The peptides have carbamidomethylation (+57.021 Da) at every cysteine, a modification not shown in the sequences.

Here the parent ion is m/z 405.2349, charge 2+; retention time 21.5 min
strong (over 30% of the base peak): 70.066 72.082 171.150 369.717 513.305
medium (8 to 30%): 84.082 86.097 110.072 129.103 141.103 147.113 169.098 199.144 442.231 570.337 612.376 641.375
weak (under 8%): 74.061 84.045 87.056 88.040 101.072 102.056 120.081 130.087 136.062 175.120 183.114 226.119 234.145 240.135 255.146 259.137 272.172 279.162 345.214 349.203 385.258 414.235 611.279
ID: APAGQLPR
Chance of being right: 99%
Mods: none | Elemental formula: C35H60N12O10 | Monoisotopic mass: 808.4555 Da | Cleavages seen: 6 of 7 | Protein match: DNA replication licensing factor MCM3 (MCM3, P25205) | Position in protein: 208-215 | Order not fixed by the main ion series: G4-Q5
Fragment annotation:
70.066 → immonium P
84.045 → immonium Q-NH3
86.097 → immonium L/I
101.072 → immonium Q
141.103 → a_2+
169.098 → b_2+
175.120 → y_1+
226.119 → internal PAG
240.135 → b_3+
255.146 → y_2-NH3+
272.172 → y_2+
369.717 → y_7++
385.258 → y_3+
570.337 → y_5+
641.375 → y_6+

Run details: This sample is of Homo sapiens origin. Recorded for this sample: treatment: vehicle (DMSO); time: 7 h; method: label-free. The peptides come from proteins digested with trypsin. Fragmentation method: HCD.